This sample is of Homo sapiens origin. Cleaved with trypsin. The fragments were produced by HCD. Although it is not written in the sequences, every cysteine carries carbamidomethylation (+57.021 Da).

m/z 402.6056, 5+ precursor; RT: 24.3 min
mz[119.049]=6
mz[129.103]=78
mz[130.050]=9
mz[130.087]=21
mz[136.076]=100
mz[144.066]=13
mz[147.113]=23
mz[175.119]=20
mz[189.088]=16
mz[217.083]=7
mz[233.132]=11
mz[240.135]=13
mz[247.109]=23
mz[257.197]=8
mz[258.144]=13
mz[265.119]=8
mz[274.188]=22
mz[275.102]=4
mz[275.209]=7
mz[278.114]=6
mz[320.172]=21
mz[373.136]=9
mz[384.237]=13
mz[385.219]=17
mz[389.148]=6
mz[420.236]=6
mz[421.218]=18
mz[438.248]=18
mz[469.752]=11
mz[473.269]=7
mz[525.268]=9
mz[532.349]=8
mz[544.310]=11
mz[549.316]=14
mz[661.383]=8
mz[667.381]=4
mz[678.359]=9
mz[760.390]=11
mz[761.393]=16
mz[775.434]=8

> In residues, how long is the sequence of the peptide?
Length: 15 residues.

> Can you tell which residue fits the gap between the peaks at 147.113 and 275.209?
The match is lysine (K): gap 128.096, residue mass 128.095.

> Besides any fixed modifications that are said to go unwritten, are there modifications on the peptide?
No.

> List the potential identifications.
RYTKEYTEYNEEKKK
Reliability: firm

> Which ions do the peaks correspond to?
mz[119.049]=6 [?]
mz[129.103]=78 [y1-H2O]
mz[130.050]=9 [?]
mz[130.087]=21 [y1-NH3]
mz[136.076]=100 [Imm-Y]
mz[144.066]=13 [?]
mz[147.113]=23 [y1]
mz[175.119]=20 [?]
mz[189.088]=16 [?]
mz[217.083]=7 [?]
mz[233.132]=11 [?]
mz[240.135]=13 [internal KE-H2O]
mz[247.109]=23 [internal YT-H2O]
mz[257.197]=8 [y2-H2O]
mz[258.144]=13 [internal KE]
mz[265.119]=8 [internal YT]
mz[274.188]=22 [?]
mz[275.102]=4 [?]
mz[275.209]=7 [y2]
mz[278.114]=6 [internal YN]
mz[320.172]=21 [b2]
mz[373.136]=9 [internal NEE]
mz[384.237]=13 [?]
mz[385.219]=17 [?]
mz[389.148]=6 [?]
mz[420.236]=6 [?]
mz[421.218]=18 [b3]
mz[438.248]=18 [?]
mz[469.752]=11 [y7^2+]
mz[473.269]=7 [?]
mz[525.268]=9 [y8-H2O^2+]
mz[532.349]=8 [y4]
mz[544.310]=11 [?]
mz[549.316]=14 [b4]
mz[661.383]=8 [y5]
mz[667.381]=4 [?]
mz[678.359]=9 [b5]
mz[760.390]=11 [?]
mz[761.393]=16 [?]
mz[775.434]=8 [y6]

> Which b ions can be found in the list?
b2, b3, b4 and b5.

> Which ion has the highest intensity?
The peak at m/z 136.076 comes from Imm-Y, that is, the immonium ion of tyrosine.

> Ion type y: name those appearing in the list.
y1, y2, y4, y5, y6 and y7.